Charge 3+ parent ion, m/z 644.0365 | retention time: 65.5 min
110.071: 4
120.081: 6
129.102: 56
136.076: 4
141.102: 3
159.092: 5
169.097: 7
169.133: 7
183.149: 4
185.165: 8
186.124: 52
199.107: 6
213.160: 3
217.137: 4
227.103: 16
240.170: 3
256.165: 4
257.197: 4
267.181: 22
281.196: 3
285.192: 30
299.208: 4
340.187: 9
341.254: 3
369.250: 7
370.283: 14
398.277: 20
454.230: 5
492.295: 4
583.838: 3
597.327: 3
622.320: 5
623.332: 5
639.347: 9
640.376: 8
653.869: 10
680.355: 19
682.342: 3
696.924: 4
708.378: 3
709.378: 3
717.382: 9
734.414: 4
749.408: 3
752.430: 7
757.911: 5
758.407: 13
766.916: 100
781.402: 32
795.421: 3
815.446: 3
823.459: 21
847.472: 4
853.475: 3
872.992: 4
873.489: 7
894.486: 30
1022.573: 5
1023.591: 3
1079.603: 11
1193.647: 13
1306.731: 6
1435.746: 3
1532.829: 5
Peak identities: 492.30 y4 | 623.33 y5 | 680.36 y6 | 781.40 y7 | 894.49 y8 | 1022.57 y9 | 1079.60 y10 | 1193.65 y11 | 597.33 y11(2+) | 1306.73 y12 | 653.87 y12(2+) | 1532.83 y14 | 766.92 y14(2+) | 823.46 y15(2+) | 872.99 y16(2+) | 186.12 b2 | 285.19 b3 | 398.28 b4 | 709.38 y13-H2O(2+) | 757.91 y14-H2O(2+) | 758.41 y14-NH3(2+) | 169.10 b2-NH3 | 267.18 b3-H2O | 257.20 a3 | 370.28 a4 | 185.17 internal VI-CO | 199.11 internal PE-CO | 213.16 internal VI | 227.10 internal PE | 299.21 internal GKL | 340.19 internal IPE | 341.25 internal KVI | 454.23 internal PELN | 639.35 internal PELNGK | 120.08 imm. F | 873.49 y16(2+) isotope
Hits: {"GKVIPELNGKLTGMAFRV": "tentative, 50%", "GKVLPELNGKLTGMAFRV": "tentative, 50%"}
Leucine and isoleucine cannot be told apart here.
Neutral mass: 1929.088 Da

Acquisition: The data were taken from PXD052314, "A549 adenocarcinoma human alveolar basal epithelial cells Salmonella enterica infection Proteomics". Species in the dataset: Escherichia coli and Homo sapiens. Sample conditions: strain: A549; material: cells. There was no protease digestion in this experiment. Measured on Orbitrap Exploris 480 (HCD).